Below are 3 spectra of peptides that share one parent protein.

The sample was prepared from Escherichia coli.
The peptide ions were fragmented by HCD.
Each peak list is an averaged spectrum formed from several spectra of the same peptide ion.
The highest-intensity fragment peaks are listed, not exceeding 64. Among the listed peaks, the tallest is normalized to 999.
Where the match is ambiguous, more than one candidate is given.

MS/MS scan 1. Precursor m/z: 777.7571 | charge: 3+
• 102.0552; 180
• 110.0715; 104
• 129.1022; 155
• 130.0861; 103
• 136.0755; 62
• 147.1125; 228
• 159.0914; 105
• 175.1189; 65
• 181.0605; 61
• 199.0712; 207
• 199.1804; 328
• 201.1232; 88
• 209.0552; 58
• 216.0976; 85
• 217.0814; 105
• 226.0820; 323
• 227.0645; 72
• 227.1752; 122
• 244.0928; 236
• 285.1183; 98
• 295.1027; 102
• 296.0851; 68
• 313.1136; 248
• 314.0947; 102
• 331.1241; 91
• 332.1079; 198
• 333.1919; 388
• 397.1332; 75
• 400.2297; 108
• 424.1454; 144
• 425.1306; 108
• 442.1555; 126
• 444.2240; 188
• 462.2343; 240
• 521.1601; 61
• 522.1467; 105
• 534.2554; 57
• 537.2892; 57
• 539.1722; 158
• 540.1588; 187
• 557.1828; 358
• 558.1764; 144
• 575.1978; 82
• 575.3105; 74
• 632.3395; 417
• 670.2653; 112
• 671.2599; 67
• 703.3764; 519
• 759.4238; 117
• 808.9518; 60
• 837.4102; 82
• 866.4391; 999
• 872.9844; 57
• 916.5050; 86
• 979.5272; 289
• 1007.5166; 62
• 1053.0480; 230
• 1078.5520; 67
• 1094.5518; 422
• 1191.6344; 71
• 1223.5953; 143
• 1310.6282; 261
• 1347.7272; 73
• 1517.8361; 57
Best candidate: IISGESGAVGLGVLAAVHYHPQR (confidence 99%)
Marked peaks: a2 199.1804 | y21^2+ 1053.0480 | imm E 102.0552 | b2 227.1752 | y14^2+ 759.4238 | y3 400.2297 | imm H 110.0715 | y18^2+ 916.5050 | y6 837.4102 | y12 1347.7272 | y10 1191.6344 | y9 1078.5520 | y1 175.1189 | y8 1007.5166 | imm Y 136.0755 | y15^2+ 808.9518 | y14 1517.8361 | y17^2+ 872.9844 | y4 537.2892

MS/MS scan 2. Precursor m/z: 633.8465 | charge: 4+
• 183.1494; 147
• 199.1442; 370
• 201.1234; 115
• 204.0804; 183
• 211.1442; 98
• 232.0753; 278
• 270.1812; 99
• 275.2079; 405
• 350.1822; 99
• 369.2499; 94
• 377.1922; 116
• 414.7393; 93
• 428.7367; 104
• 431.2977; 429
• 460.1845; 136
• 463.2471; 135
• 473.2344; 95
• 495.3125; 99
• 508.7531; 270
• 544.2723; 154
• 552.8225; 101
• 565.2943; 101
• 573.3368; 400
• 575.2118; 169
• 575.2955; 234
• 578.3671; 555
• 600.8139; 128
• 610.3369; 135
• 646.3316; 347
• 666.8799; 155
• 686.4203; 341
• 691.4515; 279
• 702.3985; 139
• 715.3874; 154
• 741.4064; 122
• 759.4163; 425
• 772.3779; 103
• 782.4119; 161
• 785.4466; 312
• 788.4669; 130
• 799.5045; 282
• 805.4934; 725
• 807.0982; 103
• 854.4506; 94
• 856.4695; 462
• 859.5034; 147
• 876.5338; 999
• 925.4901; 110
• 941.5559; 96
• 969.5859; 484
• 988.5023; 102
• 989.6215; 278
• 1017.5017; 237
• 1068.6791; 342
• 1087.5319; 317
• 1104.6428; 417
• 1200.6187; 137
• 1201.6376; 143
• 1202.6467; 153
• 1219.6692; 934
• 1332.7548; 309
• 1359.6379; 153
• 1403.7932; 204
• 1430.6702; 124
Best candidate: IAGYRPTPLC[+57.0215]ALDDLANLFGVKK (confidence 99%)
Marked peaks: y8 876.5338 | y11 1219.6692 | y7 805.4934 | y5 578.3671 | b8 856.4695 | y4 431.2977 | b7 759.4163 | y10 1104.6428 | y2 275.2079 | y12 1332.7548 | y6 691.4515 | int. C[+57.0215]A 232.0753 | y9 989.6215 | y13 1403.7932 | int. C[+57.0215]A-CO 204.0804 | y14^2+ 782.4119 | y12^2+ 666.8799 | y11-NH3 1202.6467 | int. PL-CO 183.1494 | y8-NH3 859.5034 | b11 M+1 1201.6376 | y13^2+ 702.3985 | b11 1200.6187 | int. C[+57.0215]ALD 460.1845 | y11^2+ 610.3369 | y7-NH3 788.4669 | b11^2+ 600.8139 | b7-H2O 741.4064 | int. GYR 377.1922 | b8^2+ 428.7367 | b14^2+ 772.3779 | y22^3+ 807.0982 | b10^2+ 565.2943 | y10^2+ 552.8225 | y9^2+ 495.3125 | int. PL 211.1442

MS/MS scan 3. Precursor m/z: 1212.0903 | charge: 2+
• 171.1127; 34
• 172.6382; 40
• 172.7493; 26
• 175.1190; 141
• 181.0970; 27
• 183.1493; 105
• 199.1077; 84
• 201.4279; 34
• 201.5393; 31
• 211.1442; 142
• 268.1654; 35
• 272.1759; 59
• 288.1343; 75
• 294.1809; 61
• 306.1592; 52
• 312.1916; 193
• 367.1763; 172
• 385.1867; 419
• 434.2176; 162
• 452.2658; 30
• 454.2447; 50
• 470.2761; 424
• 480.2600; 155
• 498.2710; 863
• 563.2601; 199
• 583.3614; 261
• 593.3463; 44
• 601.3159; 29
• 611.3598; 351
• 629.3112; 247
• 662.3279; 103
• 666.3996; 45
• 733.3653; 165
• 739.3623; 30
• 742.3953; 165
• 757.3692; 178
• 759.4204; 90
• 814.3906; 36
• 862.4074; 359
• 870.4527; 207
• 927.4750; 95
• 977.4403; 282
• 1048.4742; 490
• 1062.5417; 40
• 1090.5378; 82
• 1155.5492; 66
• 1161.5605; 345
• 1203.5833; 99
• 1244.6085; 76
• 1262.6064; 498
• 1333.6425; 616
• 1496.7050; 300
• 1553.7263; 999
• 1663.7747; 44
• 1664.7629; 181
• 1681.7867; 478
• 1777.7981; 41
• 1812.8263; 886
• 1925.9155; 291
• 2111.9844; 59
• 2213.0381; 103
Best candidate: IPTWIMQGYATLADEAVEQMR (confidence 99%)
Marked peaks: y14 1553.7263 | y16 1812.8263 | b4 498.2710 | y12 1333.6425 | y9 1048.4742 | y15 1681.7867 | a4 470.2761 | int. PTW 385.1867 | y7 862.4074 | b5 611.3598 | y13 1496.7050 | y17 1925.9155 | y8 977.4403 | a5 583.3614 | int. PTWIM 629.3112 | b7 870.4527 | y4 563.2601 | b3 312.1916 | y15-NH3 1664.7629 | int. PTWIMQ 757.3692 | int. PTW-H2O 367.1763 | b6 742.3953 | y6 733.3653 | y3 434.2176 | b4-H2O 480.2600 | b2 211.1442 | y1 175.1190 | a2 183.1493 | y5 662.3279 | y19 2213.0381 | precursor-NH3^2+ 1203.5833 | b8 927.4750 | int. PT 199.1077 | b9 1090.5378 | b11-H2O 1244.6085 | int. TW 288.1343 | y20^2+ 1155.5492 | b3-H2O 294.1809 | y18 2111.9844 | y2 306.1592 | y15-H2O 1663.7747 | b5-H2O 593.3463 | a9 1062.5417 | int. AV 171.1127 | int. PT-H2O 181.0970

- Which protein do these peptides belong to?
  Diaminopropionate ammonia-lyase (ygeX, P66899).

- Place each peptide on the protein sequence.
  IAGYRPTPLCALDDLANLFGVKK (39-61), IPTWIMQGYATLADEAVEQMR (198-218), IISGESGAVGLGVLAAVHYHPQR (334-356).

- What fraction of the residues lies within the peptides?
  Together they cover 67 out of 398 residues (17%).